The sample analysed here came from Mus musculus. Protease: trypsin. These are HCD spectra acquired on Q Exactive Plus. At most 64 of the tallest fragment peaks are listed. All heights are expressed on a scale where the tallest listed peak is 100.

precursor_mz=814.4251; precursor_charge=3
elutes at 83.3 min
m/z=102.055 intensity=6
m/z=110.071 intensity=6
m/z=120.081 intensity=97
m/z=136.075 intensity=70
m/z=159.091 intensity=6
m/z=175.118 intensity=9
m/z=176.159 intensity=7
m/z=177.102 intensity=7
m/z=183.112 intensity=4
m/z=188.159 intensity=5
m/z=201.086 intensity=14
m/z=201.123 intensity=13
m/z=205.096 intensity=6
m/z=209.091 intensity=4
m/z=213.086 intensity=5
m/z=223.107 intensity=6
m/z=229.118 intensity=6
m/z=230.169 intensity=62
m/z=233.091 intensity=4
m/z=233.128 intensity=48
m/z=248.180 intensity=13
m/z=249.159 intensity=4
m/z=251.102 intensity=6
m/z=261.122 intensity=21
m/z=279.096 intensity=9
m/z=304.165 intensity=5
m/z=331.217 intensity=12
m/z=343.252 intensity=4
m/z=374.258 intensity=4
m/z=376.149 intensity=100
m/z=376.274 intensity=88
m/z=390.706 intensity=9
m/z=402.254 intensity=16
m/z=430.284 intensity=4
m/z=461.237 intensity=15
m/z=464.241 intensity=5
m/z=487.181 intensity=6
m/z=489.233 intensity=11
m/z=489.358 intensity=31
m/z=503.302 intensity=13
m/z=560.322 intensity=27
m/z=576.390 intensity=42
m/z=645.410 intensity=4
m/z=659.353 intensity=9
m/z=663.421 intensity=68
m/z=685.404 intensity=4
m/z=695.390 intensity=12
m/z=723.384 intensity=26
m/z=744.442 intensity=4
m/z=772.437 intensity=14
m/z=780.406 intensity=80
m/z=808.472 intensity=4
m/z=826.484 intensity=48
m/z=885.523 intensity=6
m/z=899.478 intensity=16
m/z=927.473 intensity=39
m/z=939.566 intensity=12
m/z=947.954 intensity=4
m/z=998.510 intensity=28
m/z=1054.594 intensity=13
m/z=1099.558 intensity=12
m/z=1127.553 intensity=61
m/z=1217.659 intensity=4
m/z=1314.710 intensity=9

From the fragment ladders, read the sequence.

Charge 3+ and m/z 814.4251 put the neutral mass of the precursor at 2440.253 Da.

y series, read from the C-terminus, starting from water plus a proton (19.018):
y1 376.274: +357.256 = K(+229.16)
y2 489.358: +113.084 = L/I
y3 576.390: +87.032 = S
y4 663.421: +87.031 = S
y5 826.484: +163.063 = Y
y6 939.566: +113.082 = L/I
y7 1054.594: +115.028 = maybe D
y8 1217.659: +163.065 = Y
y9 1314.710: +97.051 = P
Step from the last y ion to MH+: 1126.55 = a stretch that the mass alone does not identify

b fragments, read from the N-terminus, starting with one proton (1.007):
b1 331.217: +330.210 = T with the terminal +229.16
b2 402.254: +71.037 = A
b3 503.302: +101.048 = T
b4 560.322: +57.020 = G
b5 723.384: +163.062 = Y
b6 780.406: +57.022 = G
b7 927.473: +147.067 = F
b8 998.510: +71.037 = A
b9 1127.553: +129.043 = E

These steps get as far as (tmt)-TATGYGFAEPY<115.028>LYSSLK(tmt), leaving the gaps open. Mass does not tell L from I, so L stands for either.

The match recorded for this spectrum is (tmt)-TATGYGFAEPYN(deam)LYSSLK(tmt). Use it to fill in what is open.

Gap 115.028 -> N(deam) (115.027)
Peptide mass: 2440.257 Da (calculated).

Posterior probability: 99%
Annotation:
  102.06 imm E
  120.08 imm F
  136.08 imm Y
  177.10 internal-GF-CO
  183.11 internal-SL-H2O
  201.09 internal-AE
  201.12 internal-SL
  205.10 internal-GF
  223.11 internal-YS-CO
  229.12 internal-N(deam)L
  230.17 cleaved tag
  233.09 internal-YS-H2O
  233.13 internal-PY-CO
  251.10 internal-YS
  261.12 internal-PY
  279.10 internal-YN(deam)
  331.22 b1
  374.26 a2
  376.15 internal-PYN(deam)
  376.27 y1
  402.25 b2
  489.23 internal-PYN(deam)L
  489.36 y2
  503.30 b3
  560.32 b4
  576.39 y3
  645.41 y4-H2O
  663.42 y4
  695.39 a5
  723.38 b5
  780.41 b6
  808.47 y5-H2O
  826.48 y5
  899.48 a7
  927.47 b7
  939.57 y6
  998.51 b8
  1054.59 y7
  1099.56 a9
  1127.55 b9
  1217.66 y8
  1314.71 y9